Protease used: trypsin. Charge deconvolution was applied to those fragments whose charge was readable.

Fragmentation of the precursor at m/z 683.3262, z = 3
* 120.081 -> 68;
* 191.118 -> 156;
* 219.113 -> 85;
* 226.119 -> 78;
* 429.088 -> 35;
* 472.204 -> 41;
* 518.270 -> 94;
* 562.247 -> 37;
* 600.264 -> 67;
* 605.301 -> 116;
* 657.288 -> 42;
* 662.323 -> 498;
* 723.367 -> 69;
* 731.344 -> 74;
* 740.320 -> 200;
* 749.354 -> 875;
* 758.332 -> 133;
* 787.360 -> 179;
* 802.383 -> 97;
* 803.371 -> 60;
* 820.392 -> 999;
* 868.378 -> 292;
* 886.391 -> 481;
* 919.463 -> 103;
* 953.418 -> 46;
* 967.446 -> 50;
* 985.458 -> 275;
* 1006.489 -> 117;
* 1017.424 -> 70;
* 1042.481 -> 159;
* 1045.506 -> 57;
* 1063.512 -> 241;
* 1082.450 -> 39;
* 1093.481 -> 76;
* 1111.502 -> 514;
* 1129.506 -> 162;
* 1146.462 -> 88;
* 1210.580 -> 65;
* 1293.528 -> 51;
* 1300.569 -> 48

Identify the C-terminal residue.
The residue is arginine (R).

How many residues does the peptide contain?
Length: 21 residues.

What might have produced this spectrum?
SPTADQGTQVGSVASGSSQQR
Est. probability: 98%
Not ruled out: nothing close

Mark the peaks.
ion	m/z
b5	472.204
y4	518.270
b6	600.264
y5	605.301
b7	657.288
y6	662.323
y7-H2O	731.344
b8-H2O	740.320
y7	749.354
b8	758.332
y8-H2O	802.383
y8-NH3	803.371
y8	820.392
b9-H2O	868.378
b9	886.391
y9	919.463
b10-H2O	967.446
b10	985.458
y10	1006.489
b11	1042.481
y11-H2O	1045.506
y11	1063.512
b12-H2O	1111.502
b12	1129.506
b13-H2O	1210.580

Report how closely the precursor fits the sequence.
+0.1 ppm, based on a calculated m/z of 683.3262.

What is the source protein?
Large ribosomal subunit protein eL18 (LOC118272864, A0A9R0ET10, Spodoptera frugiperda), residues 207 to 227 (shared; other genes: 2).